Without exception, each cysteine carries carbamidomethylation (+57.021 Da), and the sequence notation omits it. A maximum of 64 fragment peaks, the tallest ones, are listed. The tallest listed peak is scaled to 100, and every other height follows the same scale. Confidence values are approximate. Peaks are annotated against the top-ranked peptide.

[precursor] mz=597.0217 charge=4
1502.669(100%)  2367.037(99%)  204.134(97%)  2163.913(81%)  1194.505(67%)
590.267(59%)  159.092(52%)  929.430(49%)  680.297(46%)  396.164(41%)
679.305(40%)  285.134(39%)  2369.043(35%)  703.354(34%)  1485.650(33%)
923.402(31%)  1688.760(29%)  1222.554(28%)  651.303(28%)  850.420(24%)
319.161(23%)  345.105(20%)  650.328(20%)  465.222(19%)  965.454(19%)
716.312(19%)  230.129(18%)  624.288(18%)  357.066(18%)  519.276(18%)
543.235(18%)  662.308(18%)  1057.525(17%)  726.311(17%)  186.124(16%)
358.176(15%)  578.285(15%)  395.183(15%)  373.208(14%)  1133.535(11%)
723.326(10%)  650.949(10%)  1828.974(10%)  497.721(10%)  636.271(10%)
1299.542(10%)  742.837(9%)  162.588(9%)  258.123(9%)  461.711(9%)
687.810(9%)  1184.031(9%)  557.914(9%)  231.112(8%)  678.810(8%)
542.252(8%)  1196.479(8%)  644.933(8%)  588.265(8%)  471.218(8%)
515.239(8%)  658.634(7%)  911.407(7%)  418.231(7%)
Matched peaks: 159.092: W immonium, 186.124: y2-H2O, 204.134: y2, 258.123: b2-H2O, 285.134: internal FH, 319.161: y3, 395.183: b3-H2O, 396.164: b3-NH3, 418.231: y4, 461.711: b7-H2O++, 465.222: y9++, 497.721: b8-NH3++, 519.276: y5, 542.252: b4-H2O, 543.235: b4-NH3, 678.810: y13-H2O++, 679.305: b5-H2O, 680.297: b5-NH3, 687.810: y13++, 723.326: y14++, 742.837: y15-H2O++, 923.402: b7-NH3, 929.430: y9, 1057.525: y10, 1196.479: b10-NH3, 1485.650: y15-NH3, 1502.669: y15, 1688.760: y16, 2163.913: b19-H2O
Sequences that fit:
* QFHFHWGASDDKGSEHTVDGK [99%]
Formula: C105H145N31O34; Theoretical neutral mass: 2384.0570 Da; Bond coverage: 10 of 20; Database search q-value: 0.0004; Neutral mass: 2384.058 Da; Residues whose order the peaks leave open: Q1-H5, S9-D11, G13-H16, G20-K21

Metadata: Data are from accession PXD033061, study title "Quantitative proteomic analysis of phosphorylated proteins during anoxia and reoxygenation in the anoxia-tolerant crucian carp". Species sampled: Carassius carassius. The sample: material: brain; extract: phosphopeptides (TiO2 enrichment). The peptides result from digestion with trypsin. The mass spectrometer was Q Exactive.